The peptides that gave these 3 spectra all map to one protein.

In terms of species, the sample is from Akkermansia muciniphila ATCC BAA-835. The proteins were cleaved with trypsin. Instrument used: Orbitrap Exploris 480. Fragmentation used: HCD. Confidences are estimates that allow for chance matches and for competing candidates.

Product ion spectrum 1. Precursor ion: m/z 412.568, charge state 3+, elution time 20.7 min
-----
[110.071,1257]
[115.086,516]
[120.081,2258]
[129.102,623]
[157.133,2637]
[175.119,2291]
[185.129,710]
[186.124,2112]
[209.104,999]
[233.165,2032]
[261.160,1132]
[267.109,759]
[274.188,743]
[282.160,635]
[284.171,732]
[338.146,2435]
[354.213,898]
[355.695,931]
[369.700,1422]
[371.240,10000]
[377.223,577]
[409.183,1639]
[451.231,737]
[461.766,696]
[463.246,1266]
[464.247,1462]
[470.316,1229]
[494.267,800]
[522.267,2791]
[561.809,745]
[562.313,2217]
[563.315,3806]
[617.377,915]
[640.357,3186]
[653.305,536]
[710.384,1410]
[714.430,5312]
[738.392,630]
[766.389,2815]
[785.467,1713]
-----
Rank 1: IAEHAPFVPVR
P(correct): 0.99
Identified fragments:
mz,ion
110.071,immonium H
120.081,immonium F
157.133,a2
175.119,y1
185.129,b2
186.124,y3++
209.104,int. HA
267.109,int. EH
274.188,y2
338.146,int. AEH
354.213,y3-NH3
371.240,y3
409.183,int. AEHA
451.231,b4
461.766,y8++
522.267,b5
561.809,y10++
617.377,y5
714.430,y6
738.392,a7
766.389,b7
785.467,y7

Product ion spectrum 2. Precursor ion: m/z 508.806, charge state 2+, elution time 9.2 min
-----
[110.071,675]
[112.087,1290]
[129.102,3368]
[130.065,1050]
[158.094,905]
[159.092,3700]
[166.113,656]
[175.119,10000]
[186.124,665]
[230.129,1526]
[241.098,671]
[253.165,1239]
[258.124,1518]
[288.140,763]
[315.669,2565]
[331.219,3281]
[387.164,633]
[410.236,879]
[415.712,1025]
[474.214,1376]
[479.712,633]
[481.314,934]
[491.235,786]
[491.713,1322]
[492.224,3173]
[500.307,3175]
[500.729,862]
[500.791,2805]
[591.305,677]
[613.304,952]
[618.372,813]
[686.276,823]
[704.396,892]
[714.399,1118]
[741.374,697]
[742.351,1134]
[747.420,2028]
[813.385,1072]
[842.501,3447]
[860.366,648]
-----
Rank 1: LREAMLKR
P(correct): 0.99
Identified fragments:
mz,ion
112.087,immonium R-NH3
158.094,y1-NH3
175.119,y1
253.165,b2-NH3
618.372,y5
714.399,b6
747.420,y6
842.501,b7

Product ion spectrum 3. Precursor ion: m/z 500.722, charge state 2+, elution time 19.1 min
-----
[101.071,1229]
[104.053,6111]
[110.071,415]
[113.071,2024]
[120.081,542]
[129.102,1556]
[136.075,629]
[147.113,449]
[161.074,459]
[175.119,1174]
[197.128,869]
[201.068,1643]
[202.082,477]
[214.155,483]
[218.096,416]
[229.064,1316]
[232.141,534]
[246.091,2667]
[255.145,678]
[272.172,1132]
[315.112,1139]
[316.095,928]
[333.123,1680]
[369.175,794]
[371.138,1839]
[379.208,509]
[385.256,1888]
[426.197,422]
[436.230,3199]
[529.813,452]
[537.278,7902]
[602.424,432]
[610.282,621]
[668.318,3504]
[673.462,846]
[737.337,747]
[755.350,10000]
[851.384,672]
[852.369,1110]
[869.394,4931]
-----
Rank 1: MNSMTGFGR
P(correct): 0.99
Identified fragments:
mz,ion
104.053,immonium M
120.081,immonium F
175.119,y1
202.082,int. NS
218.096,a2
229.064,b2-NH3
232.141,y2
246.091,b2
315.112,b3-H2O
316.095,b3-NH3
333.123,b3
369.175,y7-H2O++
379.208,y3
426.197,y8-H2O++
436.230,y4
537.278,y5
668.318,y6
737.337,y7-H2O
755.350,y7
851.384,y8-H2O
852.369,y8-NH3
869.394,y8

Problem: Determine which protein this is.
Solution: YicC family protein (Amuc_1488, B2UL37).

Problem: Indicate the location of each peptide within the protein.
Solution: MNSMTGFGR (1-9), IAEHAPFVPVR (172-182), LREAMLKR (183-190).

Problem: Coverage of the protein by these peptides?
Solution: 28 of 291 residues; coverage 10%.